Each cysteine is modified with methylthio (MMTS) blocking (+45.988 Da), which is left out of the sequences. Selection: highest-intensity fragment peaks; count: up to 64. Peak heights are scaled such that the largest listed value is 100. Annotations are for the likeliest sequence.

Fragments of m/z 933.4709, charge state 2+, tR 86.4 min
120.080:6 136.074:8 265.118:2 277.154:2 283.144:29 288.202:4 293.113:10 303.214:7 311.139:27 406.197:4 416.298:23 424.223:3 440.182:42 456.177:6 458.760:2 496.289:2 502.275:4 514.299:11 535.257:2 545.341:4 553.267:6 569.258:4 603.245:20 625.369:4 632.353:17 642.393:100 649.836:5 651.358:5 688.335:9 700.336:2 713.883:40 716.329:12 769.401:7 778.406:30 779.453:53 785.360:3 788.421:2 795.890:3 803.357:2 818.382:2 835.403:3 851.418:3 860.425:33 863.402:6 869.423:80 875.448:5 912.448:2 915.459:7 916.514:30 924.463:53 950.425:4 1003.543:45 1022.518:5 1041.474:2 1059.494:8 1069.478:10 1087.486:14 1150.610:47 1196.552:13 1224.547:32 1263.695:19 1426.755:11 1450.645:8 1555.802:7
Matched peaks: 303.214 y2 | 416.298 y3 | 545.341 y4 | 642.393 y5 | 779.453 y6 | 916.514 y7 | 458.760 y7++ | 1003.543 y8 | 502.275 y8++ | 1150.610 y9 | 1263.695 y10 | 632.353 y10++ | 1426.755 y11 | 713.883 y11++ | 1555.802 y12 | 778.406 y12++ | 311.139 b2 | 440.182 b3 | 603.245 b4 | 716.329 b5 | 863.402 b6 | 950.425 b7 | 1087.486 b8 | 1224.547 b9 | 1450.645 b11 | 860.425 b13++ | 625.369 y5-NH3 | 769.401 y12-H2O++ | 1069.478 b8-H2O | 851.418 b13-H2O++ | 283.144 a2 | 688.335 a5 | 835.403 a6 | 1059.494 a8 | 1196.552 a9 | 924.463 p-H2O++ | 265.118 int YE-CO | 277.154 int YL | 293.113 int YE | 406.197 int EYL | 424.223 int YLF | 456.177 int YEY | 496.289 int PELR | 553.267 int EYLF | 569.258 int YEYL | 120.080 imm. F | 136.074 imm. Y
Possible peptides:
- FYEYLFSHHPELRK: 0.99
PTMs: none
Monoisotopic mass: 1864.9261 Da
Precursor mass error: +0.6 ppm
Cleavages seen: 12 of 13
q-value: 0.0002
Measured neutral mass: 1864.927 Da

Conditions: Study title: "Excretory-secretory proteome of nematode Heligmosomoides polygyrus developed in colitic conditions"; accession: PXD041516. Organism of origin: Heligmosomoides polygyrus bakeri. Conditions of this sample: material: excretory-secretory products; time: L4 stage (6 days post infection). Digestion was done with trypsin. What were the spectra measured on? LTQ Orbitrap Elite.